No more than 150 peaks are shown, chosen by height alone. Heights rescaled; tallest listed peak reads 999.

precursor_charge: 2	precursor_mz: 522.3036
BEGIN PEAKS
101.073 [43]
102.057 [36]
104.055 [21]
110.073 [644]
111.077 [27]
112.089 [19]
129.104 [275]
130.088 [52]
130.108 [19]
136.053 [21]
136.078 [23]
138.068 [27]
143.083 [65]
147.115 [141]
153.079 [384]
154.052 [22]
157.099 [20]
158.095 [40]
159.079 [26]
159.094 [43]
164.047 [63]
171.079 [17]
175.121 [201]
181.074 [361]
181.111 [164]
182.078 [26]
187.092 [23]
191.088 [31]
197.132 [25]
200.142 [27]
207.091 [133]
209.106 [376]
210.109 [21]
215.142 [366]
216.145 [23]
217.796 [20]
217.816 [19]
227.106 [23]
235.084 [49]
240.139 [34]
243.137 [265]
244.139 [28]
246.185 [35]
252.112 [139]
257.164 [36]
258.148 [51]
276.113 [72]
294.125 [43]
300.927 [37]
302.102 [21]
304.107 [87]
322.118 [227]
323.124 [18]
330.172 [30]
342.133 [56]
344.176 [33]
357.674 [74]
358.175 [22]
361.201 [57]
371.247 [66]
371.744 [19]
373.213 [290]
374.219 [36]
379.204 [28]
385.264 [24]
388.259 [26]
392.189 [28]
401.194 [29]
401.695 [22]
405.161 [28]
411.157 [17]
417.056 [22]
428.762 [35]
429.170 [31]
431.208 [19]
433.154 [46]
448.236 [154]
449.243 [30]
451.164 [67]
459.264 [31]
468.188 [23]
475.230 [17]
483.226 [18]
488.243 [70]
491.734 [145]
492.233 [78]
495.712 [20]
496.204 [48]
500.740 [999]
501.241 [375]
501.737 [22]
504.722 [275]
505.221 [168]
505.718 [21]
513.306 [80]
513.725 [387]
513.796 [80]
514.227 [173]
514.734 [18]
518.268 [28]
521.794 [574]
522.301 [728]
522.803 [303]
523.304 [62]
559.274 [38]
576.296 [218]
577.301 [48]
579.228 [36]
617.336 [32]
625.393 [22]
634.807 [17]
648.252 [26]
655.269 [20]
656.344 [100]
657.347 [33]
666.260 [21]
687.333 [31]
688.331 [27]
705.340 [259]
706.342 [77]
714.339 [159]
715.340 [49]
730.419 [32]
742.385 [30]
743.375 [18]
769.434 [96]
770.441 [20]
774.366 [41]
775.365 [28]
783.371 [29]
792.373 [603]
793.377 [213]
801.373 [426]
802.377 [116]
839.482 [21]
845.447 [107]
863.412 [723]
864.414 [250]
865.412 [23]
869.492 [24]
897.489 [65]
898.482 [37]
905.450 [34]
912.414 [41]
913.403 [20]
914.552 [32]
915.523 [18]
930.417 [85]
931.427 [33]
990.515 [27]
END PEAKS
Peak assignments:
ion	m/z
a1	101.073
imm E	102.057
imm R-NH3	112.089
y1-H2O	129.104
y1-NH3	130.088
y1-H2O iso1	130.108
y1	147.115
y2-H2O	257.164
y2-NH3	258.148
y3	388.259
parent^2+	522.301
parent^2+ iso1	522.803
parent^2+ iso2	523.304
b5	656.344
b5 iso1	657.347
b6	769.434
b6 iso1	770.441
a7	869.492
b7	897.489
Best match: QRELELQK (75%)
Precursor neutral mass: 1042.593 Da
Likely also present: IESPEDPEK (2+, m/z 522.26): b2 243.137, b3 330.172, y3 373.213, y4 488.243, y6 714.339, y7 801.373, y8 930.417

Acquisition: Conditions of this sample: material: bacterial cells; medium: meat simulation medium; time: exponential growth phase. Protease for the digest: trypsin. The instrument in this experiment was Q Exactive HF-X; ions were fragmented by HCD.